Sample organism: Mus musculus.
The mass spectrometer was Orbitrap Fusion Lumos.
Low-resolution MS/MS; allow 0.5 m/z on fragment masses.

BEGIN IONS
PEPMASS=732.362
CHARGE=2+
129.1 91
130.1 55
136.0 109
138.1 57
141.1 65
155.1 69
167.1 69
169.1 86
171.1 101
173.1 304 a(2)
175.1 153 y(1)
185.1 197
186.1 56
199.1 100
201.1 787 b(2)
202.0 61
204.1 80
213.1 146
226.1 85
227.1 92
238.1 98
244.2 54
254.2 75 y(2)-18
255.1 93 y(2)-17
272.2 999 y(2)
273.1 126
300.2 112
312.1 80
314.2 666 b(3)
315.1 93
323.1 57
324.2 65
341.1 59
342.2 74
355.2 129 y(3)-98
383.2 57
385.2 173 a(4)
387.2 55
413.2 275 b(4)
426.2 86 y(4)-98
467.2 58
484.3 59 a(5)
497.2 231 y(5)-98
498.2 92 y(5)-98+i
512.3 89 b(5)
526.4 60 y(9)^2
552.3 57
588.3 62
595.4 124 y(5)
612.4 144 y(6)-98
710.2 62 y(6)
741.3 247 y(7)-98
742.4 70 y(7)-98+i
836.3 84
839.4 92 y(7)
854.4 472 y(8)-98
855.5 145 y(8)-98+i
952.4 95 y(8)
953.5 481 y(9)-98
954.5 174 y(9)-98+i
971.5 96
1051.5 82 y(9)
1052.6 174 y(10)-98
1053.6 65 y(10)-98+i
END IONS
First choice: AELVVIEDAAT(+79.97)PR
Confidence in the match: 99%
Close rivals: none
Modifications: phosphorylation on T11
Calculated mass: 1462.7069 Da
Bond coverage: 9 of 12
From protein: Paralemmin-1 (Palm, Q9Z0P4)
Species: Mus musculus
Order not fixed by the main ion series: A1-E2, A9-T11